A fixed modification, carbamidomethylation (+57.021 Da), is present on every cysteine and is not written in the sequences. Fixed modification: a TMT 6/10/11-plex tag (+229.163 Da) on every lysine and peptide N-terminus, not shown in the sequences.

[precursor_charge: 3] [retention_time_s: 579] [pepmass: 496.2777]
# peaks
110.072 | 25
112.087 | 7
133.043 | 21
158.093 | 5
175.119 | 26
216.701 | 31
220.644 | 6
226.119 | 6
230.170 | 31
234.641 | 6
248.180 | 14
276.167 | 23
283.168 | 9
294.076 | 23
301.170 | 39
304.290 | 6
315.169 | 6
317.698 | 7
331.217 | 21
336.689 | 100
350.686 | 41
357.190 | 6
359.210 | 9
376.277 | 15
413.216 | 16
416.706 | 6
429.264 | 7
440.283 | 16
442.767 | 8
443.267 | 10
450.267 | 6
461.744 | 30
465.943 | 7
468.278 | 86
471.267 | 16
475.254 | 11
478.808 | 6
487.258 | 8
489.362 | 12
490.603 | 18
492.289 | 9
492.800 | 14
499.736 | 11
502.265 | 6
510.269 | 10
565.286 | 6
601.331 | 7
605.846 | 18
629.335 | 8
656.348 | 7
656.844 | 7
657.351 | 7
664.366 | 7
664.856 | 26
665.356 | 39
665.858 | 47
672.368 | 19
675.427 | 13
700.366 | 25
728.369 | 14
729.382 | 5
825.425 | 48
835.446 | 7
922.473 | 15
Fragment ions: 376.277 -> y1+ +K, 489.362 -> y2+ +L, 675.427 -> y4+ +GE, 835.446 -> y5+ +C, 359.210 -> b1+ +E, 499.736 -> b6++, 331.217 -> a1+, 490.603 -> prec-NH3+++, 110.072 -> immonium H, 112.087 -> immonium R-NH3, 133.043 -> immonium C(cam), 230.170 -> cleaved tag
Possible identities:
* ERHCGELK (90%)
Modifications: only the fixed ones
Mass error: -1.0 ppm
Explained intensity: 17%
From protein: Tumor protein D54 (Tpd52l2, Q6PCT3)
Residues: 71-78
Taxon: Rattus norvegicus

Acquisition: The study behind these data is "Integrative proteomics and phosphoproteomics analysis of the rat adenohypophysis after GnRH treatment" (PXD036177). The biological source of the sample is Rattus norvegicus. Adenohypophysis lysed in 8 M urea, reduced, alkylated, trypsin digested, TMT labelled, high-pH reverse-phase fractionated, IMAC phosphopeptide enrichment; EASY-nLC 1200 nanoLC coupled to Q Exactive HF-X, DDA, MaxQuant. Experimental condition: material: adenohypophysis; multiplexed conditions: negative control and GnRH (gonadorelin) treated. Proteins were cut into peptides with trypsin. Fragmentation type: HCD.